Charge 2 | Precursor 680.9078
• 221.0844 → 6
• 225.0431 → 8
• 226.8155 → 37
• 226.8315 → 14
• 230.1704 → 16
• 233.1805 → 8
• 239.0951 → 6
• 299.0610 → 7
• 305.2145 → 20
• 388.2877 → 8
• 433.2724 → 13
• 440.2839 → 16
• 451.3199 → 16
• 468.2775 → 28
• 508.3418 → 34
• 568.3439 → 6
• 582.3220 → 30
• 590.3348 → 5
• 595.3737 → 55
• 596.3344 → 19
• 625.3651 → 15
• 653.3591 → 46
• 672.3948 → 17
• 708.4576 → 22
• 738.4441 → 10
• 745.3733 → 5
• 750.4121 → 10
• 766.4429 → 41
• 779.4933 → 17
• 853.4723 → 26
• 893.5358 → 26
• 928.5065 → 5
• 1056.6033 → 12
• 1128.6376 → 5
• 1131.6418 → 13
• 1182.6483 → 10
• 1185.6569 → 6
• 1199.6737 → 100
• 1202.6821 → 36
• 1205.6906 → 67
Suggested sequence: [TMTpro]-YNALSGK[TMTpro]
Conf.: near certain, 99%
Formula: C49[13C]14H103N11[15N]4O17
Monoisotopic mass: 1359.8007 Da
Matched intensity: 50%
Bonds covered: 6 of 6
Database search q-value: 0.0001
Observed mass: 1359.801 Da
Order not fixed by the main ion series: none
Peak annotations:
- tag ion, 305.2145
- a1, 440.2839
- y1, 451.3199
- b1, 468.2775
- y2, 508.3418
- b2, 582.3220
- y3, 595.3737
- a3, 625.3651
- b3, 653.3591
- precursor-NH3(2+), 672.3948
- y4, 708.4576
- a4, 738.4441
- b4, 766.4429
- y5, 779.4933
- b5, 853.4723
- y6, 893.5358

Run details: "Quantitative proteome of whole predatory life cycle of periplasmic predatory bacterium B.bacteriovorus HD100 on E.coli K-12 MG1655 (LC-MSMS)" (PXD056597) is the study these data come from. The sample material stems from Bdellovibrio bacteriovorus HD100. Sample conditions: strain: HD100 and K-12 MG1655; material: cell pellet; genotype: wild type; medium: Ca/HEPES buffer. Protease: trypsin. Note that the instrument was Orbitrap Fusion Lumos.